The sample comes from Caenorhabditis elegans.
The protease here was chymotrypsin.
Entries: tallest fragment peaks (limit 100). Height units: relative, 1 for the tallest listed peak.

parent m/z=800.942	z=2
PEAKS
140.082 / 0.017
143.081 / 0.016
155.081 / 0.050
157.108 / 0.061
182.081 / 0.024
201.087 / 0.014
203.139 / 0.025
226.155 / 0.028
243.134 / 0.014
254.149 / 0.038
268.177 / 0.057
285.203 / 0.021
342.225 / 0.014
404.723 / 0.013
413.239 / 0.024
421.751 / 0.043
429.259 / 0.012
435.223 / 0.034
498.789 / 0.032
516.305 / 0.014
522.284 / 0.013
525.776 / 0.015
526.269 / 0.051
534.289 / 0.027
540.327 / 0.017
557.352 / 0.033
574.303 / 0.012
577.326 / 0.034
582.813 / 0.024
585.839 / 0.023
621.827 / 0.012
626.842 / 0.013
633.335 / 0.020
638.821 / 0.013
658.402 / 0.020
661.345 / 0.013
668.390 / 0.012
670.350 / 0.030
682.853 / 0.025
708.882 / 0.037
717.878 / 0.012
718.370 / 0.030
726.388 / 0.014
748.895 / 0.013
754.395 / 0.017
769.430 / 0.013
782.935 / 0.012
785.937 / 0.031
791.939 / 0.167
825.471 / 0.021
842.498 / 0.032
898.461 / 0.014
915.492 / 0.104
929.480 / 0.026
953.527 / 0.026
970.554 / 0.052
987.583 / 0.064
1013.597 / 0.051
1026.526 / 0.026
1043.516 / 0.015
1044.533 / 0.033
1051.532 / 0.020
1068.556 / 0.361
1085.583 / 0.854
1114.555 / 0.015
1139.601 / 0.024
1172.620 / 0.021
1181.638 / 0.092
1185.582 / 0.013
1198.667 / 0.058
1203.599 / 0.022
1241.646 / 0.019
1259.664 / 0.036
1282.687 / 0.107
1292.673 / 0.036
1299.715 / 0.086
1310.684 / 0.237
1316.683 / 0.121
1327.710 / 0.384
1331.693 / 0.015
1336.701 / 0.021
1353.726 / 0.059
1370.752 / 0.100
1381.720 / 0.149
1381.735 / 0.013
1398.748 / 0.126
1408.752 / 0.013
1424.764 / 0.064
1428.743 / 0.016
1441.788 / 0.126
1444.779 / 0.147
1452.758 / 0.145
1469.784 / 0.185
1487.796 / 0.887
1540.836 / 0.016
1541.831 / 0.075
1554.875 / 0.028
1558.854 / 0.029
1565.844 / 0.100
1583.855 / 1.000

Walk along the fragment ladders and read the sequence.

At charge 2+, a precursor m/z of 800.942 gives a neutral mass of 1599.869 Da.

The y ladder begins at 19.018 (water plus a proton) and is read from the C-terminus:
y2 203.139: +184.121 = maybe A + L/I; order not shown
y? 516.305: +313.166 = an unread stretch
y? 915.492: +399.187 = an unread stretch
y? 1044.533: +129.041 = E
y? 1172.620: +128.087 = K
y? 1259.664: +87.044 = S
y? 1316.683: +57.019 = G
y? 1444.779: +128.096 = K
From the last y ion up to MH+: 156.10 = R

b-ion series, N-terminus onward, starting at 1.007 (a proton):
b2 285.203: +284.196 = maybe K + R; order not shown
b3 342.225: +57.022 = G
b4 429.259: +87.034 = S
b5 557.352: +128.093 = K
b7 842.498: +285.146 = maybe E + R, or V + W; order not shown
b8 970.554: +128.056 = Q
b9 1085.583: +115.029 = D
b10 1198.667: +113.084 = L/I
b11 1327.710: +129.043 = E
b12 1398.748: +71.038 = A
b13 1469.784: +71.036 = A
MH+ less water exceeds the last b ion by 113.08, corresponding to L/I

Across the two ladders, b 842.498 to the complement of y 915.492: 156.11 = R

Match = RKGSKERQDLEAAL, mass (calc.) = 1599.869 Da. The masses do not tell L from I, so that choice is not read from the ladders.

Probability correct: 99%
Assigned peaks: int. AA = 143.081, int. EA = 201.087, y2 = 203.139, int. LE = 243.134, b2-NH3 = 268.177, b2 = 285.203, b3 = 342.225, b7-NH3^2 = 413.239, b7^2 = 421.751, b4 = 429.259, y5 = 516.305, b9-H2O^2 = 534.289, b5-NH3 = 540.327, b5 = 557.352, b6-H2O = 668.390, b13-H2O^2 = 726.388, parent-H2O^2 = 791.939, b7-NH3 = 825.471, b7 = 842.498, y8-NH3 = 898.461, y8 = 915.492, b8-NH3 = 953.527, b8 = 970.554, y9-H2O = 1026.526, y9 = 1044.533, b9-NH3 = 1068.556, b9 = 1085.583, y10 = 1172.620, b10-NH3 = 1181.638, b10 = 1198.667, y11-H2O = 1241.646, y11 = 1259.664, a11 = 1299.715, b11-NH3 = 1310.684, y12 = 1316.683, b11 = 1327.710, a12 = 1370.752, b12-NH3 = 1381.720, b12 = 1398.748, a13 = 1441.788, y13 = 1444.779, b13-NH3 = 1452.758, b13 = 1469.784